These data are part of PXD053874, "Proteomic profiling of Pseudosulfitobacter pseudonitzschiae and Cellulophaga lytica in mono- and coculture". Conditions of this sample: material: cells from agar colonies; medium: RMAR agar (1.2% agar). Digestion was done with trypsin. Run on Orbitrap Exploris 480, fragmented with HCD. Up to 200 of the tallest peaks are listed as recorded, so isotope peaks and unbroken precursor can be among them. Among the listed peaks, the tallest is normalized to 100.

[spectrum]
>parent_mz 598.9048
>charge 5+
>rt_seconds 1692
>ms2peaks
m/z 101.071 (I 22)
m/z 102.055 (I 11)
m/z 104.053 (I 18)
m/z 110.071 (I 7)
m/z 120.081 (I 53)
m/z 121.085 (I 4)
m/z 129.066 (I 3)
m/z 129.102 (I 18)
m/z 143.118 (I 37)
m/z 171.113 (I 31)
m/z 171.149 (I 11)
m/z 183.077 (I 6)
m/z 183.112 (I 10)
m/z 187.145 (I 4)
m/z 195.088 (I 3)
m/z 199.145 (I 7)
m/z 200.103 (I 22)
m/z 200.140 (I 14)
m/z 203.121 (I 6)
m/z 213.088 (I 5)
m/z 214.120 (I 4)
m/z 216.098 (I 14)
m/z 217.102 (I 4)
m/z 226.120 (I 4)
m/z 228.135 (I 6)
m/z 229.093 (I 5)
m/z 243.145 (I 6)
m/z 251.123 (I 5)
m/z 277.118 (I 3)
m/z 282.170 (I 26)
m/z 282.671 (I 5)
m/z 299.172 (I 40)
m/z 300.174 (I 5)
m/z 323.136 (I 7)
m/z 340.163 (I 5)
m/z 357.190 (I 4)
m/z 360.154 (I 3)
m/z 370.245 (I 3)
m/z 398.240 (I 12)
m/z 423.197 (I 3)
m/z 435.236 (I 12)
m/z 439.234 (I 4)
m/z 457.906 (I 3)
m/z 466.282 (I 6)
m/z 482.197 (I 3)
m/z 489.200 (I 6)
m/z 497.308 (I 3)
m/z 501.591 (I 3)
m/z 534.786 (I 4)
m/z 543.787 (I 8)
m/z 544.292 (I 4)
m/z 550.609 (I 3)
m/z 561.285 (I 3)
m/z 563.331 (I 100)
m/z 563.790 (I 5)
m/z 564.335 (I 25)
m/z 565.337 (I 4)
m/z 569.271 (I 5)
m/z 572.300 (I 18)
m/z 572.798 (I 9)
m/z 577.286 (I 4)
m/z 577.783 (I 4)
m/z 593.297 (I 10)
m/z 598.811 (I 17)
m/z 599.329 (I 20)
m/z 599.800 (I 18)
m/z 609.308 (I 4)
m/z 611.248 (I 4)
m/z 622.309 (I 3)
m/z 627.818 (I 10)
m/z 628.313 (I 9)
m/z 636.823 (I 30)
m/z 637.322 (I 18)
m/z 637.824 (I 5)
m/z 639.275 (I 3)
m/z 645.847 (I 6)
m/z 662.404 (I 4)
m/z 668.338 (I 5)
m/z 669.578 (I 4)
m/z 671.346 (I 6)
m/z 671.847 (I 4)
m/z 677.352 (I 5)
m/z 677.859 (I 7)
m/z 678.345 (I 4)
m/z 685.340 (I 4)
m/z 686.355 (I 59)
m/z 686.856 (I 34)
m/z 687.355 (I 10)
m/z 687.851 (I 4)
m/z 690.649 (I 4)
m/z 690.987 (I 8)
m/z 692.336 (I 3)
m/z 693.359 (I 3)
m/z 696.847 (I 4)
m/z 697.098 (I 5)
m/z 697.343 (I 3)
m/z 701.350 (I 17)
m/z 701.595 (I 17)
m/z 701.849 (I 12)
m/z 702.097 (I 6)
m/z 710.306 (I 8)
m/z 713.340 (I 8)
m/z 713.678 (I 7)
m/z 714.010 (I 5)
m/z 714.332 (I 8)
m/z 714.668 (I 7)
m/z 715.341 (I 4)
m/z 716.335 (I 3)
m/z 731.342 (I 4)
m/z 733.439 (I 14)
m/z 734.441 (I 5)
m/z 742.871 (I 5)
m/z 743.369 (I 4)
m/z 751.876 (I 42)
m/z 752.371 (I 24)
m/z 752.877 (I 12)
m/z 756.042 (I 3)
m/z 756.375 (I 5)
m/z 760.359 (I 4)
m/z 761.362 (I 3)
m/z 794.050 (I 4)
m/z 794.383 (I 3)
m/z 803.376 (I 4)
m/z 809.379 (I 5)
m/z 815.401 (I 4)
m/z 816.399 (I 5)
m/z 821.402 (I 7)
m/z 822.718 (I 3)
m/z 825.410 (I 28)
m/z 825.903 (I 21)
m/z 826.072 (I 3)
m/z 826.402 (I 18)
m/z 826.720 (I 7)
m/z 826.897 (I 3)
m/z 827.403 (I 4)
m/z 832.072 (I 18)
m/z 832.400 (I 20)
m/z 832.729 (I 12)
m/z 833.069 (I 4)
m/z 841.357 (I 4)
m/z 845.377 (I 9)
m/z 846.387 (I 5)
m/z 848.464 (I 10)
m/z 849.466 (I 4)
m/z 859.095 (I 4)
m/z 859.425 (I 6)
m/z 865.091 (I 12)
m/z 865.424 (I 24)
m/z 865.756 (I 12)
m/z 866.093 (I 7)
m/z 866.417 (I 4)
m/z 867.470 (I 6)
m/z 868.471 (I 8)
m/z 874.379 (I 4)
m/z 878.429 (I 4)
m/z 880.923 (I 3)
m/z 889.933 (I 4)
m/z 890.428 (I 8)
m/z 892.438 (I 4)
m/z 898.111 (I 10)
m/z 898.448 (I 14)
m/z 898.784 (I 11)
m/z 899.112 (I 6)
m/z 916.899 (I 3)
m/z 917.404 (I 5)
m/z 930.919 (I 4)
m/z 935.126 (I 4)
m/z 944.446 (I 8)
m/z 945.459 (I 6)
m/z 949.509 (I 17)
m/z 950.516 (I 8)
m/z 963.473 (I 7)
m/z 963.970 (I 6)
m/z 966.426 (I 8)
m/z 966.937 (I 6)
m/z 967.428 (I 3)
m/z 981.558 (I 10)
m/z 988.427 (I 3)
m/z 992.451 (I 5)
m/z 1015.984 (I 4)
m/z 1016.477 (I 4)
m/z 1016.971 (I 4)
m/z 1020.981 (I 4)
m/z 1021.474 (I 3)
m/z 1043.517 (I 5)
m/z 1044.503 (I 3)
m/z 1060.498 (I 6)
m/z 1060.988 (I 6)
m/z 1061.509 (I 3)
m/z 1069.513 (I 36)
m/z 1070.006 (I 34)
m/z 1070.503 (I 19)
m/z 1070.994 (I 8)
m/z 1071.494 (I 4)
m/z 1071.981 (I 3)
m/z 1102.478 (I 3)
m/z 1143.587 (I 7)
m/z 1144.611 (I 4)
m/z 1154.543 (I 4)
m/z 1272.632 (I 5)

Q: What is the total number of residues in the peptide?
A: Number of residues: 26.

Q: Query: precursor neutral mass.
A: Result 2989.488 Da; calc: (m/z − 1.00728) × 5.

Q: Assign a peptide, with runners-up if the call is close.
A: VAQVVNNKPDFEFMVEGHTDAVPYRK
Assignment confidence: firm

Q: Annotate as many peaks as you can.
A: 563.331 = y4, 686.355 = y12²⁺, 120.081 = imm. F, 751.876 = y13²⁺, 299.172 = b3, 143.118 = a2, 1069.513 = y18²⁺, 1070.006 = y18²⁺ 13C, 686.856 = y12²⁺ 13C, 171.113 = b2, 636.823 = y11²⁺, 825.410 = y14²⁺, 282.170 = y4²⁺, 564.335 = y4 13C, 865.424 = y22³⁺ 13C, 200.103 = int. AQ, 101.071 = imm. Q, 832.400 = y21³⁺ 13C, 1070.503 = y18²⁺ 13C2, 637.322 = y11²⁺ 13C, 129.102 = y1-H2O, 572.300 = y10²⁺, 832.072 = y21³⁺, 104.053 = imm. M, 949.509 = y8, 200.140 = int. QV-CO, 733.439 = y6, 898.448 = y23³⁺ 13C, 398.240 = b4, 865.756 = y22³⁺ 13C2, 832.729 = y21³⁺ 13C2, 865.091 = y22³⁺, 898.784 = y23³⁺ 13C2, 171.149 = int. VV-CO, 102.055 = imm. E, 848.464 = y7, 898.111 = y23³⁺, 627.818 = y11-H2O²⁺, 687.355 = y12²⁺ 13C2, 572.798 = y10²⁺ 13C, 628.313 = y11-H2O²⁺ 13C, 713.340 = y18³⁺, 543.787 = y9²⁺, 950.516 = y8 13C, 944.446 = b17-NH3²⁺, 890.428 = y15²⁺ 13C, 110.071 = imm. H, 963.473 = y16²⁺, 713.678 = y18³⁺ 13C, 199.145 = int. VV, 1143.587 = y10, 866.093 = y22³⁺ 13C3, 677.859 = y12-H2O²⁺ 13C, 899.112 = y23³⁺ 13C3, 228.135 = int. QV, 466.282 = y3, 1060.498 = y18-H2O²⁺, 489.200 = int. PDFE, 671.346 = b12²⁺, 963.970 = y16²⁺ 13C, 243.145 = int. NK, 816.399 = y14-H2O²⁺, 742.871 = y13-H2O²⁺, 756.375 = y19³⁺ 13C, 282.671 = y4²⁺ 13C, 563.790 = y10-NH3²⁺, 1272.632 = y11, 300.174 = b3 13C, 229.093 = int. NN, 637.824 = y11²⁺ 13C2, 734.441 = y6 13C, 677.352 = y12-H2O²⁺, 213.088 = int. PD, 714.010 = y18³⁺ 13C2, 544.292 = y9²⁺ 13C, 743.369 = y13-H2O²⁺ 13C, 849.466 = y7 13C, 833.069 = y21³⁺ 13C3, 889.933 = y15²⁺, 1020.981 = y17²⁺, 687.851 = y12²⁺ 13C3, 214.120 = int. VN, 534.786 = y9-H2O²⁺, 671.847 = b12²⁺ 13C, 357.190 = int. NNK, 662.404 = y5, 121.085 = imm. F 13C, 794.050 = y20³⁺, 565.337 = y4 13C2, 457.906 = y12³⁺, 1021.474 = y17²⁺ 13C, 550.609 = y14³⁺, 497.308 = b5, 756.042 = y19³⁺, 501.591 = y13³⁺, 277.118 = int. FE, 423.197 = int. VEGH, 360.154 = int. PDF, 370.245 = a4, 195.088 = int. GH, 880.923 = y15-H2O²⁺, 794.383 = y20³⁺ 13C

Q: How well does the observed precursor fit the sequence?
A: By calculation the m/z is 598.9024, which means an error of +4.0 ppm.

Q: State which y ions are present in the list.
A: y3, y4, y5, y6, y7, y8, y9, y10, y11, y12, y13, y14, y15, y16, y17, y18, y19, y20, y21, y22 and y23.

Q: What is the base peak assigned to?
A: The ion y4 accounts for m/z 563.331: the last 4 residues (PYRK), charge 1+.